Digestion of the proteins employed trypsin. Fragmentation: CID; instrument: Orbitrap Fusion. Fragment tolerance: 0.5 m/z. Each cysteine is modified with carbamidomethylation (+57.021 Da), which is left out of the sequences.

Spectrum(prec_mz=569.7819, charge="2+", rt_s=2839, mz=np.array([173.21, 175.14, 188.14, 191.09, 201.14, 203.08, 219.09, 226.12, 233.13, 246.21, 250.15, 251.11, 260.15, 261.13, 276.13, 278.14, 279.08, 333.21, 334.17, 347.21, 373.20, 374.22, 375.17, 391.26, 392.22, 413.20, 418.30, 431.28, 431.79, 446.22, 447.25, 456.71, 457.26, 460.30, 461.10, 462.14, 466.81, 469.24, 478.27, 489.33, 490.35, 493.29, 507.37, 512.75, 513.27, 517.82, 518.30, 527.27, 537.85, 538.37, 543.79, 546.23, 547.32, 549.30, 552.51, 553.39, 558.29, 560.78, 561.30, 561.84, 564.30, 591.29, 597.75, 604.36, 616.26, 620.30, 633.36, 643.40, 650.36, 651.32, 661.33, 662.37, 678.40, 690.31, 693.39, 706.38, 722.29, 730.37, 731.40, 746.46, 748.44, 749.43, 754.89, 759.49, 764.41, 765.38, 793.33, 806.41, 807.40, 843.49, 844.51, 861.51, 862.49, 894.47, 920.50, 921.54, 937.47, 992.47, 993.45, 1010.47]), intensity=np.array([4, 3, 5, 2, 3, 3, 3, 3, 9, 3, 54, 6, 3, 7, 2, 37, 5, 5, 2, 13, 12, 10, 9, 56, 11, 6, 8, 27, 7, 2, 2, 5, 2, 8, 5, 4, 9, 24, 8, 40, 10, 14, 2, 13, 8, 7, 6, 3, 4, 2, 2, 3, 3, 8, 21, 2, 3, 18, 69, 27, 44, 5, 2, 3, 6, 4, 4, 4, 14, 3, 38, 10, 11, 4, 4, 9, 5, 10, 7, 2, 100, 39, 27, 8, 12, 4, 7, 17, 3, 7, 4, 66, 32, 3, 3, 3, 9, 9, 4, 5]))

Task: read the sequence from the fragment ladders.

The precursor ion at m/z 569.7819 carries charge 2+, so its neutral mass is 1137.549 Da.

y ladder as read from the C-terminus, with water plus a proton (19.018) as the base:
y2 333.21: +314.19 = possibly K/Q + W (order not shown)
y3 489.33: +156.12 = R
y4 604.36: +115.03 = D
y5 661.33: +56.97 = G
y6 748.44: +87.11 = S
y7 861.51: +113.07 = L/I
Remainder from the last y ion to MH+: 277.05 = possibly N + Y (order not shown)

Series: b; read from: N-terminus; start: a proton (1.007):
b2 278.14: +277.13 = possibly N + Y (order not shown)
b3 391.26: +113.12 = L/I
b4 478.27: +87.01 = S
b6 650.36: +172.09 = possibly A + T, or D + G (order not shown)
b7 806.41: +156.05 = R
b8 992.47: +186.06 = W
From the end of the b ladder to the whole peptide (MH+, less water): 128.08 = K/Q

Together the steps give [gap 277.13]LSGDRW(K/Q), with each open stretch written as its mass. Leu and Ile weigh the same, so both are written L.

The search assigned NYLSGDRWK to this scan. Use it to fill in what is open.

- NY: calculated 277.106, observed 277.13
Calculated mass 1137.557 Da; observed 1137.549 Da.

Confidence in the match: 99%
Annotated peaks: a2 at 250.15 | b2-H2O at 260.15 | b2-NH3 at 261.13 | b2 at 278.14 | y2 at 333.21 | b3-H2O at 373.20 | b3 at 391.26 | b3+i at 392.22 | y7(2+) at 431.28 | b4-H2O at 460.30 | b4 at 478.27 | y3 at 489.33 | y3+i at 490.35 | y8(2+) at 512.75 | b5-NH3 at 518.30 | parent-H2O(2+) at 560.78 | y4 at 604.36 | b6-NH3 at 633.36 | y5-H2O at 643.40 | b6 at 650.36 | b6+i at 651.32 | y5 at 661.33 | y5+i at 662.37 | y6-H2O at 730.37 | y6 at 748.44 | y6+i at 749.43 | b7 at 806.41 | b7+i at 807.40 | y7-H2O at 843.49 | y7 at 861.51 | y7+i at 862.49 | b8 at 992.47 | b8+i at 993.45